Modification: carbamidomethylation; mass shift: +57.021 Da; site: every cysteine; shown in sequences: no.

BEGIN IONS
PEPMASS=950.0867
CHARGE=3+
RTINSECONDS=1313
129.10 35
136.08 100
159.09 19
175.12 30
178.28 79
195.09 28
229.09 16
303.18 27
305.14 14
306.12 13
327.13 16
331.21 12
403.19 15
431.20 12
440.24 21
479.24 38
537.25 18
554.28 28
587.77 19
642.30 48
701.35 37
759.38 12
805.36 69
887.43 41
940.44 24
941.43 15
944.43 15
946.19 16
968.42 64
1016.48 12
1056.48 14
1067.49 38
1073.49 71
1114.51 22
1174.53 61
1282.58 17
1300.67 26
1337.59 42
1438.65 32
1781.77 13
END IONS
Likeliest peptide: HGQGVYYYVNNDTYTGEWFNHQR, 0.99
Elemental formula: C129H170N36O39
Error: -1.5 ppm
Backbone bonds with an ion: 17 of 22
Protein match: Radial spoke head 1 homolog (Rsph1, Q8VIG3)
Location: 100-122
Neutral mass: 2847.238 Da
Peak labels: 136.08 = immonium Y, 159.09 = immonium W, 175.12 = y1, 195.09 = b2, 229.09 = internal NN, 303.18 = y2, 305.14 = b3-H2O, 306.12 = b3-NH3, 327.13 = internal YY, 403.19 = b7++, 440.24 = y3, 479.24 = b5, 537.25 = y8++, 554.28 = y4, 587.77 = y9++, 642.30 = b6, 701.35 = y5, 805.36 = b7, 887.43 = y6, 944.43 = precursor-NH3+++, 968.42 = b8, 1016.48 = y7, 1056.48 = y8-NH3, 1067.49 = b9, 1073.49 = y8, 1174.53 = y9, 1337.59 = y10, 1438.65 = y11, 1781.77 = y14

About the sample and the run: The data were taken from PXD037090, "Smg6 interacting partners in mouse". The sample is from Mus musculus. The study asks how the NMD endonuclease SMG6 acts in male germ cells and whether it links to the chromatoid body and the piRNA pathway. Testis lysates from adult mice were immunoprecipitated with anti-SMG6, anti-SMG7 or rabbit IgG control, and the bound proteins were identified by mass spectrometry. Recorded for this sample: material: chromatoid body from testis; genotype: control (Smg6 floxed, Ngn3-Cre negative); extract: DDX4 immunoprecipitation (chromatoid body isolation). Digestion of the proteins employed trypsin. MS/MS on LTQ Orbitrap Elite, fragmentation by HCD.